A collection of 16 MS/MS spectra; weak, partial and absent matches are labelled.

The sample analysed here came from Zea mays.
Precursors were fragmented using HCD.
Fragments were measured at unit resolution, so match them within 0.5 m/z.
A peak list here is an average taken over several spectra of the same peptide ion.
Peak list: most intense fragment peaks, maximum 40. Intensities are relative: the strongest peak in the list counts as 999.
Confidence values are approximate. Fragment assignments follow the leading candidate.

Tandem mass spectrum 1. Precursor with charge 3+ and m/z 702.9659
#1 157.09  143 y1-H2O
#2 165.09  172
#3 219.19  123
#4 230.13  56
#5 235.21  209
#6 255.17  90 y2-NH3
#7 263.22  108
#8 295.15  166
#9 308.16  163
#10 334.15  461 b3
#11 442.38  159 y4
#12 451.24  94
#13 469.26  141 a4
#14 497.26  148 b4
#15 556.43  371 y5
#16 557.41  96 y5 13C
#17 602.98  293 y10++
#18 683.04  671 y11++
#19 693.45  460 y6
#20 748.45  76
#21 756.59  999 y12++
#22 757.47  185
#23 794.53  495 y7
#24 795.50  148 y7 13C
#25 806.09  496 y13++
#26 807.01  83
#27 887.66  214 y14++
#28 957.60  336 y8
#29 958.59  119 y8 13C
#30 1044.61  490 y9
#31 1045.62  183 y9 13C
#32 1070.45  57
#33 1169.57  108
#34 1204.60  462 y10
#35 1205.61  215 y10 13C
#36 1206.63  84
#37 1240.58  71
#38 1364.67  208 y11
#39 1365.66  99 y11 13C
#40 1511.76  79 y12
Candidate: SDMYVFC(cam)C(cam)SYTHNVAPR
ID confidence: confident, 99%
Modified residues: carbamidomethylation on C7 and carbamidomethylation on C8
Chemical formula: C90H131N25O28S3
Calculated mass: 2105.8758 Da

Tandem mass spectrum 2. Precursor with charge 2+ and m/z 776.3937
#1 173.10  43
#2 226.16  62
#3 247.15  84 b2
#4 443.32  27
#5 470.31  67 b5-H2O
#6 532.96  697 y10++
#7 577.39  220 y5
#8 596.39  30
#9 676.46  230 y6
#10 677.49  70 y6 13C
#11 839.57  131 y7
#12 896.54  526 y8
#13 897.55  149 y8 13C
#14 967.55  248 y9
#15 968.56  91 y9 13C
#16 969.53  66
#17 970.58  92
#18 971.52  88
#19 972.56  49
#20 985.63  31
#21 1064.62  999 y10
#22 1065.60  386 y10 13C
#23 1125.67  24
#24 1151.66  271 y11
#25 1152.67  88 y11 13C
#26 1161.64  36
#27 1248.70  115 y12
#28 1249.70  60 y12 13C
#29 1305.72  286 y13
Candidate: VFGPSPAGYVTEATR
ID confidence: confident, 99%
Modified residues: none
Chemical formula: C70H106N18O22
Calculated mass: 1550.7729 Da

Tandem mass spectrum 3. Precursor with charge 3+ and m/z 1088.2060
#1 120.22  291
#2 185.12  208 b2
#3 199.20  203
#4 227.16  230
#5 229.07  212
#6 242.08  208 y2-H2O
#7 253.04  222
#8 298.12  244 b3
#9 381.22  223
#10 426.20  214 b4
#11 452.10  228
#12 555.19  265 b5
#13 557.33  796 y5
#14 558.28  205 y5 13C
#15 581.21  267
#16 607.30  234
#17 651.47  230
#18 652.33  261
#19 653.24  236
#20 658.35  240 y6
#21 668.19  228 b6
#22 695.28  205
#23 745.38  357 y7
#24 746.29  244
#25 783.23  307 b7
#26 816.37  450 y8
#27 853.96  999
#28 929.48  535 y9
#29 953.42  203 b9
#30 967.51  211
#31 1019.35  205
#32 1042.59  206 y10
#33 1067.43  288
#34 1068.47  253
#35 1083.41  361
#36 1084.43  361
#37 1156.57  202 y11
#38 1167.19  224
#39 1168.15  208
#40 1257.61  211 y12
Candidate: SPIQELDGLN(deam)FM(ox)EDSAGALTNLLASTPAEIK
ID confidence: confident, 98%
Modified residues: deamidation on N10 and oxidation on M12
Chemical formula: C141H228N34O52S
Calculated mass: 3261.5963 Da

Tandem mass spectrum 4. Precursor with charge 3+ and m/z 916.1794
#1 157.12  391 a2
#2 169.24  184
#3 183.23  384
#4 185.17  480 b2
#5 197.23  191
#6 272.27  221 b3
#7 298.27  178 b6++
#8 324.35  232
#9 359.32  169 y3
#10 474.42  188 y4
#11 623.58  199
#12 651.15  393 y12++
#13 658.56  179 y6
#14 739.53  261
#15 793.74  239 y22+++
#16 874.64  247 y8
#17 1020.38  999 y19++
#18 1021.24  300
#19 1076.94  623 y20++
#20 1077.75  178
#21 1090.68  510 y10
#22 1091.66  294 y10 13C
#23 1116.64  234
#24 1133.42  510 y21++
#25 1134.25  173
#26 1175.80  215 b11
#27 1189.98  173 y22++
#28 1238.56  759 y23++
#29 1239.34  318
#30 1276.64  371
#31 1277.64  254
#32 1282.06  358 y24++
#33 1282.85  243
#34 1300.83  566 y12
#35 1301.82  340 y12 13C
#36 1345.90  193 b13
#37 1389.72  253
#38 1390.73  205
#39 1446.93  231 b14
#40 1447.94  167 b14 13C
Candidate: SPSPLLLPVRDAVTPLSESEAIDLVK
ID confidence: confident, 99%
Modified residues: none
Chemical formula: C123H208N30O40
Calculated mass: 2745.5164 Da

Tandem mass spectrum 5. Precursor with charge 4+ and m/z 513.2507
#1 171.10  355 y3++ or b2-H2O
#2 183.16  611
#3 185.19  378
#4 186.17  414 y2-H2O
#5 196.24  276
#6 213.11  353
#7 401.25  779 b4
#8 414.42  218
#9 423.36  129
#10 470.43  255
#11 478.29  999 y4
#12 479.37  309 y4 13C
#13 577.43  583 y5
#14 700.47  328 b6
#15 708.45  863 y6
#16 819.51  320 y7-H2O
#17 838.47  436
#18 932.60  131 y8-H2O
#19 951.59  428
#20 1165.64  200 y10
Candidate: TSDPLWNASQLEMVHHGK
ID confidence: probable, 90%
Modified residues: none
Chemical formula: C89H136N26O28S
Calculated mass: 2048.9738 Da

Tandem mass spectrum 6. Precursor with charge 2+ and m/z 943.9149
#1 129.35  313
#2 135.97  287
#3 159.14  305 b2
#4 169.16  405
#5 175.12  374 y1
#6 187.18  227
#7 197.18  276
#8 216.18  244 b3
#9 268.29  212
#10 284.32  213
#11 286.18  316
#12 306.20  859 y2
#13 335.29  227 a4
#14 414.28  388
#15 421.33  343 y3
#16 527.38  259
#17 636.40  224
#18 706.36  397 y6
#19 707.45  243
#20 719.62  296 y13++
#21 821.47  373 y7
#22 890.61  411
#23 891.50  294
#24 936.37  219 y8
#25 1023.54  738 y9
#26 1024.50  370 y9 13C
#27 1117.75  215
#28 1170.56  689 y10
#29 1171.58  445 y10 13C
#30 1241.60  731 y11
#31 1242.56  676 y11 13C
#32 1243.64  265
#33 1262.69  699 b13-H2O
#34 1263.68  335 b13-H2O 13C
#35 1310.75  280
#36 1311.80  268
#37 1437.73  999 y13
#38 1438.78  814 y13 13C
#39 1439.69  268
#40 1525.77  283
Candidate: SAGFSPVAFSDDVADDMR
ID confidence: confident, 99%
Modified residues: none
Chemical formula: C80H119N21O30S
Calculated mass: 1885.8152 Da

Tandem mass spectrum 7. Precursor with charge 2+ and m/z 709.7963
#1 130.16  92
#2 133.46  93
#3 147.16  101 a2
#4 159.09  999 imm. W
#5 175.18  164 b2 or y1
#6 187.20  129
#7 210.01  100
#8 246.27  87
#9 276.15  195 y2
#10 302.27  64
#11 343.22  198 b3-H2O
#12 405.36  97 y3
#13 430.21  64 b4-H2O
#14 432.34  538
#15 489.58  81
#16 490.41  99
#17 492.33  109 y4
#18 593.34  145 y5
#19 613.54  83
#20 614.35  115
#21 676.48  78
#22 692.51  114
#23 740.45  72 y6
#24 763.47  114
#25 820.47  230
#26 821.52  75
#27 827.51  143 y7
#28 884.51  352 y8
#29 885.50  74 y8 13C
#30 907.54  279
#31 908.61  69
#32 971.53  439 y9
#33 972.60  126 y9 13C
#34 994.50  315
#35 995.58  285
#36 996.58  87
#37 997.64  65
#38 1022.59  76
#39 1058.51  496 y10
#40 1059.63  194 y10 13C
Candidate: SSWSSGSM(ox)TSETR
ID confidence: confident, 99%
Modified residues: oxidation on M8
Chemical formula: C55H87N17O25S
Calculated mass: 1417.5780 Da

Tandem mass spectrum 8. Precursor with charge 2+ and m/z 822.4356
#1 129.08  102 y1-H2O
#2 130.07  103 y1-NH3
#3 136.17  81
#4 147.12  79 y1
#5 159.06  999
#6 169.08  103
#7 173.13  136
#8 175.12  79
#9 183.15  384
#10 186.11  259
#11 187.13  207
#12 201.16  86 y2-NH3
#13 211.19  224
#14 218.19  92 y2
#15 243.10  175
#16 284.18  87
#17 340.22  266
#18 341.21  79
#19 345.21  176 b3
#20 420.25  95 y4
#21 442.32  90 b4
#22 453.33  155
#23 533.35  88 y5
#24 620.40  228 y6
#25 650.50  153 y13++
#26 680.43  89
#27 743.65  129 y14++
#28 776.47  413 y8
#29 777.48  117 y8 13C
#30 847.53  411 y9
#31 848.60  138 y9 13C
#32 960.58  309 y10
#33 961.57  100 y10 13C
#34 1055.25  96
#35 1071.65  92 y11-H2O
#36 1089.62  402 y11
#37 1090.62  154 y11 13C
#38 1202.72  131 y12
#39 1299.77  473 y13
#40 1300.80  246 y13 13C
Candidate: SAWPIELAGVSLSDAK
ID confidence: confident, 99%
Modified residues: none
Chemical formula: C74H118N18O24
Calculated mass: 1642.8566 Da

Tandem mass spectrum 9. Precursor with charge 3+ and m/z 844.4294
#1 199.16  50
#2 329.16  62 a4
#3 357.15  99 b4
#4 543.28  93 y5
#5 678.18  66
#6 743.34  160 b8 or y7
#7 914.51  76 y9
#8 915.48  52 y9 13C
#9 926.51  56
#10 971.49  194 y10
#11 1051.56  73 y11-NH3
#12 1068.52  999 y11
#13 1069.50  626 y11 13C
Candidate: SLGVESAVFSSEGNVPGGNLSTPAVR
ID confidence: possible, 60%

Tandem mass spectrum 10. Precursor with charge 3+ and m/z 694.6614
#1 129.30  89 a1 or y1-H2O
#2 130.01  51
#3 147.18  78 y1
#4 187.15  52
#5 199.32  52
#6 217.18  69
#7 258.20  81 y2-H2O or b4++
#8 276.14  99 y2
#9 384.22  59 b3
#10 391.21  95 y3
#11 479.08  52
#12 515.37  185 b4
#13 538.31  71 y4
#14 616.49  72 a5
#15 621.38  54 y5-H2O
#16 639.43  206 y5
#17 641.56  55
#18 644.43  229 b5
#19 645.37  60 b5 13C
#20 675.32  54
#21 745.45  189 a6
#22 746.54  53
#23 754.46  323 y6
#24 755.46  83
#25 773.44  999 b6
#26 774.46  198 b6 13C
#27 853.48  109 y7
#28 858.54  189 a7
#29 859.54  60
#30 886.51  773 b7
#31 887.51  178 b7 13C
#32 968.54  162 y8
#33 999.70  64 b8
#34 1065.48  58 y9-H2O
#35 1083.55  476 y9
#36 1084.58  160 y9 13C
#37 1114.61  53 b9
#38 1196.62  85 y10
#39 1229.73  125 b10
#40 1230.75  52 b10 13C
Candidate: RNLMEELIDDVDTFDEK
ID confidence: confident, 99%
Modified residues: none
Chemical formula: C88H140N22O34S
Calculated mass: 2080.9623 Da

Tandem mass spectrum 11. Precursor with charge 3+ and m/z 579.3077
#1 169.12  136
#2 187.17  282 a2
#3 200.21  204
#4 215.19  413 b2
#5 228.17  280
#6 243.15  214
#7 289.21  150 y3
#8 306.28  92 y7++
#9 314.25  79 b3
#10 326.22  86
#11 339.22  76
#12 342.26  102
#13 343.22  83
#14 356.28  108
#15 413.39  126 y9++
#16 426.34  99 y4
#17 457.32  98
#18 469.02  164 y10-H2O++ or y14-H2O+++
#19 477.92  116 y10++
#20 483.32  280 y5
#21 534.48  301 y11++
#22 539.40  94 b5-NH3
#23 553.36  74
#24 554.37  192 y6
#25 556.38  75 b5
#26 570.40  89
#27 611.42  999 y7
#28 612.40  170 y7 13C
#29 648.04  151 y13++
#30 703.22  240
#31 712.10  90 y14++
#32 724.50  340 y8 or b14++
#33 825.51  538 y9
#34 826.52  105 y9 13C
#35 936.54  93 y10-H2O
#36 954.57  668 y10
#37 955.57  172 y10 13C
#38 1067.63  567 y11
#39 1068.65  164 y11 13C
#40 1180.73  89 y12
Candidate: VDVQNIIETLGAGHGGR
ID confidence: confident, 99%
Modified residues: none
Chemical formula: C73H122N24O25
Calculated mass: 1734.9013 Da

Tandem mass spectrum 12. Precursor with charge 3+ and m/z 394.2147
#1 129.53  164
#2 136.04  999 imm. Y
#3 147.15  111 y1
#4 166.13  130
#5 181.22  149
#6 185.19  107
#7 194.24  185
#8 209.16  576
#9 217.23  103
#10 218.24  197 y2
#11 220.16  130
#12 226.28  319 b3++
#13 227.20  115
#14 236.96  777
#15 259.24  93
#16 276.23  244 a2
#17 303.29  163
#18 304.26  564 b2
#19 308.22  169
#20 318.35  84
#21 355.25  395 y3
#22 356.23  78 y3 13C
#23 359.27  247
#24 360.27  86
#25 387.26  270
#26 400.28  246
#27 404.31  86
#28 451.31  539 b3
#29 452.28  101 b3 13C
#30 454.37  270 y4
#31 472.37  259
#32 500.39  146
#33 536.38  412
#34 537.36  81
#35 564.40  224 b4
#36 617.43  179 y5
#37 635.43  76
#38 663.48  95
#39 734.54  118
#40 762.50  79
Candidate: RFM(ox)IYVHAK
ID confidence: confident, 99%
Modified residues: oxidation on M3
Chemical formula: C55H85N15O12S
Calculated mass: 1179.6223 Da

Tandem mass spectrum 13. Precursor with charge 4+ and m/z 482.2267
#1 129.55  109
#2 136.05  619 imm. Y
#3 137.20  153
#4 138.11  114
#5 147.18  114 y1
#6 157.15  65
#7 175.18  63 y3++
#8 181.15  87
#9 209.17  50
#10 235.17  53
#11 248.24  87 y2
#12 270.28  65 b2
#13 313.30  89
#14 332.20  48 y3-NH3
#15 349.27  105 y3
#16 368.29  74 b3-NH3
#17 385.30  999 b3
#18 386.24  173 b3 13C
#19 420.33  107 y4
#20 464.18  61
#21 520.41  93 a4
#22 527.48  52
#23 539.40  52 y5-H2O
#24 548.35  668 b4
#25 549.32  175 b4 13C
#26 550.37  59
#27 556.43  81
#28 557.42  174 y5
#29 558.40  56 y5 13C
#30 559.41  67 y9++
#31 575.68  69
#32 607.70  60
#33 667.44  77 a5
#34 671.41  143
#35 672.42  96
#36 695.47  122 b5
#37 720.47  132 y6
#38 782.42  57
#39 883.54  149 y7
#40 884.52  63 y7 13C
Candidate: RLDYFNSM(ox)YYHATTK
ID confidence: confident, 99%
Modified residues: oxidation on M8
Chemical formula: C87H124N22O26S
Calculated mass: 1924.8778 Da

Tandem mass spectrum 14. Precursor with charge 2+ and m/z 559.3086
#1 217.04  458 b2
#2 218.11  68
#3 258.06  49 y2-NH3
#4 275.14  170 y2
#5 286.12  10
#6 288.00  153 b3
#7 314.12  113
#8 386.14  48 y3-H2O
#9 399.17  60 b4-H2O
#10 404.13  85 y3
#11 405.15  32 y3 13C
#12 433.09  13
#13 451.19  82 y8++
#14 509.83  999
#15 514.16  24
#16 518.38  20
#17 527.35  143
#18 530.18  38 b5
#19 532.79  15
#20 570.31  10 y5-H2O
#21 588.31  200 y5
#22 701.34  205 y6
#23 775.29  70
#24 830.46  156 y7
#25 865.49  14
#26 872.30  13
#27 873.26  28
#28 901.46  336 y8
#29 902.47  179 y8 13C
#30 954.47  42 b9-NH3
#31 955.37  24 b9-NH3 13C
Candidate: SEAELLAEKK
ID confidence: confident, 99%
Modified residues: none
Chemical formula: C48H84N12O18
Calculated mass: 1116.6027 Da
Source protein: Malate dehydrogenase [NADP], chloroplastic (P15719)

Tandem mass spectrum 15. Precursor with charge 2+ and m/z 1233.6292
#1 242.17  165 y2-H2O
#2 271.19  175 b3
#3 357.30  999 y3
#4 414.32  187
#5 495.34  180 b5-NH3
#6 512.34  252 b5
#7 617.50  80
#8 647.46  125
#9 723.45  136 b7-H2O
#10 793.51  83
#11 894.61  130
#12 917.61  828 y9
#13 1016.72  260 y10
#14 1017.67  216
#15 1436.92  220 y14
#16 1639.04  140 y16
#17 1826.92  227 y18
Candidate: VNGQLQTSDSSVYAVGDVAAFPIK
ID confidence: probable, 90%
Modified residues: none
Chemical formula: C109H172N28O37
Calculated mass: 2465.2438 Da

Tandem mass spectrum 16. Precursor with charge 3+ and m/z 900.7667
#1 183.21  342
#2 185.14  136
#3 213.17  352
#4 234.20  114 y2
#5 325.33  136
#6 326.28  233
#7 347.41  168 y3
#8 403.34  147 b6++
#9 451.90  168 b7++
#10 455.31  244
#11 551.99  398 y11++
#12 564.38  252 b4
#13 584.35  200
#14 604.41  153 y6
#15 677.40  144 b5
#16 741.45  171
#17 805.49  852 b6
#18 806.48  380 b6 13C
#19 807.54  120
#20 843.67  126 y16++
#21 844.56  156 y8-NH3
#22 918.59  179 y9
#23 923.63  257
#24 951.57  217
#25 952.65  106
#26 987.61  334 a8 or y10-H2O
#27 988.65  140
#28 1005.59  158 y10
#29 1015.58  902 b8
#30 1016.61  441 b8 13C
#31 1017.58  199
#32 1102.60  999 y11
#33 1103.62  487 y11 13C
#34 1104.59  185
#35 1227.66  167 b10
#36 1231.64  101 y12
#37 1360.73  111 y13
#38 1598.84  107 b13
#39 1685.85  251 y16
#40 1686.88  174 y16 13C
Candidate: RM(ox)EMIQPIPDIEEPSGQEGAELSK
ID confidence: possible, 50%
Other possibilities: RMEM(ox)IQPIPDIEEPSGQEGAELSK (possible, 45%)